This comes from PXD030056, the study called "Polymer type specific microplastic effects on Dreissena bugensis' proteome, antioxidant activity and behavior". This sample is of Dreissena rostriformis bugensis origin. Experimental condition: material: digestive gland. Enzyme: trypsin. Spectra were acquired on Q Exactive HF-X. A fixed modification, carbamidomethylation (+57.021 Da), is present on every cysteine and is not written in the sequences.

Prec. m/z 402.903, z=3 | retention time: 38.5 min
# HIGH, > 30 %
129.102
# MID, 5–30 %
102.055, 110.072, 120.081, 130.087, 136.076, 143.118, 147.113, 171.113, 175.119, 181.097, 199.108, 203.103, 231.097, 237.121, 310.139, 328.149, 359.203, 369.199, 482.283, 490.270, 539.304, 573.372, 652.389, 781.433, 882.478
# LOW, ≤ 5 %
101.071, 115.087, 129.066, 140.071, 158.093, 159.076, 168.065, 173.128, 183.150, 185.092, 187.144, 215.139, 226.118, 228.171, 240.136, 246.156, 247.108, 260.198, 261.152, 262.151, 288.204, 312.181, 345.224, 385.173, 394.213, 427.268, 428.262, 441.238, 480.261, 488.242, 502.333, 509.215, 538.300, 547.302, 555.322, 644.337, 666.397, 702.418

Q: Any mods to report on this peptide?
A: No modification to report.

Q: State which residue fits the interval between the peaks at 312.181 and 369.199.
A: The difference is 57.018, which corresponds to glycine (G), residue mass 57.021.

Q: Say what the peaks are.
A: y5 at 539.304; y1 at 175.119; immonium H at 110.072; y3 at 369.199; y8 at 882.478; y7 at 781.433; y6 at 652.389; y9^2+ at 490.270; int. PTE-18 at 310.139; int. PTE at 328.149; immonium E at 102.055; y4 at 482.283; y1-17 at 158.093; b2 at 228.171; y2 at 312.181; int. PTEL at 441.238

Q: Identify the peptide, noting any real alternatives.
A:
1. VKPTELGLGHR [99%]

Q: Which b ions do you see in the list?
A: b2.

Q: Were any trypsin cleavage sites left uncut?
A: No, none.